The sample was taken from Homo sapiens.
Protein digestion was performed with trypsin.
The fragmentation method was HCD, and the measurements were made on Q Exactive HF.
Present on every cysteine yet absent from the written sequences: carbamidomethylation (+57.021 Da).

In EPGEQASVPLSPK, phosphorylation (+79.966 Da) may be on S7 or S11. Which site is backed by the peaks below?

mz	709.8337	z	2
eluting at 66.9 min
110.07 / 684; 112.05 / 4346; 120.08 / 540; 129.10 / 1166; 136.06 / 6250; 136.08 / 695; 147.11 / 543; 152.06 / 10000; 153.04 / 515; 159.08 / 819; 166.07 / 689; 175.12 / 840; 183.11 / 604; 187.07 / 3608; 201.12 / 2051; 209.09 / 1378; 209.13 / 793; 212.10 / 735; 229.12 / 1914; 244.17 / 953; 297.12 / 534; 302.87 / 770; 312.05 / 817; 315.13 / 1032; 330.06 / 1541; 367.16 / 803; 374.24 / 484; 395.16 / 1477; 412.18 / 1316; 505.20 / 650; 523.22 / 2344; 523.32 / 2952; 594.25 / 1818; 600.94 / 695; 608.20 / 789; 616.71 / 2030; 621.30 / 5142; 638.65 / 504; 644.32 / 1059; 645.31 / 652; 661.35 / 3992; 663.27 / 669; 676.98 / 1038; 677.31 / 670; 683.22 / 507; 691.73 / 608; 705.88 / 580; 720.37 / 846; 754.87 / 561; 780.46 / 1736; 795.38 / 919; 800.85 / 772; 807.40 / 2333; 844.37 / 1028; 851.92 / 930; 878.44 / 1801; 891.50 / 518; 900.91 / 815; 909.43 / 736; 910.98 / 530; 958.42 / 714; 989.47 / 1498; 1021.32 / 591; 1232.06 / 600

The modification is located at S11, i.e. EPGEQASVPLS[Phospho]PK. The site that agrees with y5 at 621.30 and y6 at 720.37 is S11 and not S7.

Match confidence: 99%
Peak labels:
129.10	y1-18
147.11	y1
209.09	b2-18
244.17	y2
297.12	GEQ-18 internal
315.13	GEQ internal
395.16	b4-18
412.18	PGEQ internal
523.22	b5-18
523.32	y5-98
594.25	b6-18
621.30	y5
645.31	y12(2+)
720.37	y6
780.46	y8-98
807.40	y7
878.44	y8
989.47	y9-17